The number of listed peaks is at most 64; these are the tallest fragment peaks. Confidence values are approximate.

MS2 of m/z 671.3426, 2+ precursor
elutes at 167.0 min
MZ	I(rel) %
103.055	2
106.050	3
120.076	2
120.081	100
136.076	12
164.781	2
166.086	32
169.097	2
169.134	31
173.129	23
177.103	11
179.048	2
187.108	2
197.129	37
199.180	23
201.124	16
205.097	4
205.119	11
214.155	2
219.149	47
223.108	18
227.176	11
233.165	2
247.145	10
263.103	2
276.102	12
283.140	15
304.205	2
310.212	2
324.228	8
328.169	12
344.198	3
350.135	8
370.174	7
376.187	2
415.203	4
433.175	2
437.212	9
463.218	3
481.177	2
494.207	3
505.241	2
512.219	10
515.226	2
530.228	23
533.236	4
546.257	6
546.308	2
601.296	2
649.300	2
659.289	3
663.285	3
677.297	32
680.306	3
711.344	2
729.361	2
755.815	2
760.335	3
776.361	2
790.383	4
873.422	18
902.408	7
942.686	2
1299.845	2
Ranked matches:
  FVPVMSDFITVS: tentative
Explained peaks: y1 106.050; immonium F 120.081; y2-H2O 187.108; y2 205.119; a2 219.149; b2 247.145; int. PVM 328.169; b3 344.198; int. SDF 350.135; int. DFI 376.187; int. PVMS 415.203; int. VMSD 433.175; int. SDFI 463.218; int. MSDF 481.177; int. PVMSD 530.228; int. PVMSDF 677.297; b7 776.361

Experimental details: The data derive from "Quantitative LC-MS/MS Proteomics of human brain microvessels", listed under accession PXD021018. The sample comes from Homo sapiens. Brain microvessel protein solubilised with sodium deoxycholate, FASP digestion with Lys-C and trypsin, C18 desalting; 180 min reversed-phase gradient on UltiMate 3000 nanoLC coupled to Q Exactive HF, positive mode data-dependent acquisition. Sample conditions: material: brain microvessels; extract: tryptic peptides (FASP). Proteins were proteolysed with trypsin. Mass spectrometer Q Exactive HF, fragmentation HCD.